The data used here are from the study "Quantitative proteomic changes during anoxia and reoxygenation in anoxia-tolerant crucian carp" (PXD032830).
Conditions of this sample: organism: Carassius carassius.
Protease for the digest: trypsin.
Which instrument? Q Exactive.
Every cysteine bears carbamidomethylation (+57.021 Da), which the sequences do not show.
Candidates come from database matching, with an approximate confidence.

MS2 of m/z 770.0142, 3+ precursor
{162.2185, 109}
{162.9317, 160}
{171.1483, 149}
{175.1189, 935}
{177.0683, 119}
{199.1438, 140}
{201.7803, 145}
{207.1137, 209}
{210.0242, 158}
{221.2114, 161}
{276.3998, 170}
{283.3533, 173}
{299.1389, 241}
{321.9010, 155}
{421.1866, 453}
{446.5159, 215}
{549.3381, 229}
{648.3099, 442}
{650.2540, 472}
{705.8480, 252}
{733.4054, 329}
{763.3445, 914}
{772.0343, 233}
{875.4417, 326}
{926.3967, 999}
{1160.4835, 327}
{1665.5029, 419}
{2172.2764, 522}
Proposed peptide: AREYQLNDSAAYYLNDMDR (90%)
Modified residues: none
Mass error: -0.8 ppm
Matched intensity: 53%
Residues whose order the peaks leave open: A1-Q5, L6-N7, D8-A10, A11-Y12, N15-D16, M17-D18
Assigned peaks: y(1) (175.12); y(3) (421.19); b(5) (648.31); y(5) (650.25); y(6) (763.34); b(7) (875.44); y(7) (926.40); y(9) (1160.48)